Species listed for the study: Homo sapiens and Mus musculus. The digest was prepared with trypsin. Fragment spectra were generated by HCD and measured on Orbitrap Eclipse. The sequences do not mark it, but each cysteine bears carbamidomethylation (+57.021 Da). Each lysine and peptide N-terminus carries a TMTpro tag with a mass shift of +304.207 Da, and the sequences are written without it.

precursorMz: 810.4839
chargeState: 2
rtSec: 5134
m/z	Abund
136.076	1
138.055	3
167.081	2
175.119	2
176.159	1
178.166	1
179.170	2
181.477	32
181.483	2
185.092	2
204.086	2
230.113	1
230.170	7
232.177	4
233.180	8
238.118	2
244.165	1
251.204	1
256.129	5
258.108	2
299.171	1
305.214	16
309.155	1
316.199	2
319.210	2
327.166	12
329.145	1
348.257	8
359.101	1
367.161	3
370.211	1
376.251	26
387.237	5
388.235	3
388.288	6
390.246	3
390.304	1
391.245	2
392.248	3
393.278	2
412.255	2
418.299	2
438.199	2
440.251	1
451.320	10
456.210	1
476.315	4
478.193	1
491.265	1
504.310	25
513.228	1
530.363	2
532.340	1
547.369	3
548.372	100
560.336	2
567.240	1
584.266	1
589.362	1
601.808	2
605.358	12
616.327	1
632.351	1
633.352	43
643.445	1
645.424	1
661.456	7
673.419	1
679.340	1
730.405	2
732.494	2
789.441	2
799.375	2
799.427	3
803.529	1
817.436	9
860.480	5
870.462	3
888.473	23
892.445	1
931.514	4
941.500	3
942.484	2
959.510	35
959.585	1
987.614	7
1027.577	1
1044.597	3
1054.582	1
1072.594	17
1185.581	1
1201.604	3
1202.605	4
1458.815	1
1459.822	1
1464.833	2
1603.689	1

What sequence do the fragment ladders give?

The precursor m/z of 810.4839 at charge 2+ translates to a neutral mass of 1618.953 Da.

y ladder from the C-terminus, baseline water + proton = 19.018:
y1 451.320: +432.302 = K(+304.21)
y2 548.372: +97.052 = P
y3 661.456: +113.084 = L/I
y4 732.494: +71.038 = A
y5 803.529: +71.035 = A
y7 987.614: +184.085 = a gap that could be P + S
What is left from the last y ion to MH+: 632.35 = an open gap

b ions, from the N-terminus, starting at a proton (1.007):
b1 376.251: +375.244 = A with the terminal +304.21
b2 504.310: +128.059 = Q
b3 633.352: +129.042 = E
b4 730.405: +97.053 = P
b5 817.436: +87.031 = S
b6 888.473: +71.037 = A
b7 959.510: +71.037 = A
b8 1072.594: +113.084 = L/I
Last b ion to MH+ minus water: 529.36 = a gap that could be K(+304.21) + P

The peptide AQEPSAAIPK is the match, with a theoretical mass of 1618.954 Da. The ladders do not distinguish L from I.

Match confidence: 99%
Fragment ions: y2 = 548.372 | b3 = 633.352 | b7 = 959.510 | b1 = 376.251 | b2 = 504.310 | b6 = 888.473 | b8 = 1072.594 | cleaved tag = 305.214 | int(PSAA) = 327.166 | a3 = 605.358 | y1 = 451.320 | b5 = 817.436 | a1 = 348.257 | y7 = 987.614 | y3 = 661.456 | a6 = 860.480 | int(PSA) = 256.129 | a2 = 476.315 | a7 = 931.514 | b6-H2O = 870.462 | b7-H2O = 941.500 | a8 = 1044.597 | b5-H2O = 799.427 | int(PSA-H2O) = 238.118 | b7-NH3 = 942.484 | b4 = 730.405 | y4 = 732.494 | int(PS) = 185.092 | int(QE) = 258.108 | a5 = 789.441 | y2-H2O = 530.363 | int(PS-H2O) = 167.081 | y3-H2O = 643.445 | y5 = 803.529 | int(PSAAI) = 440.251 | b8-H2O = 1054.582 | int(SAA) = 230.113 | b3-NH3 = 616.327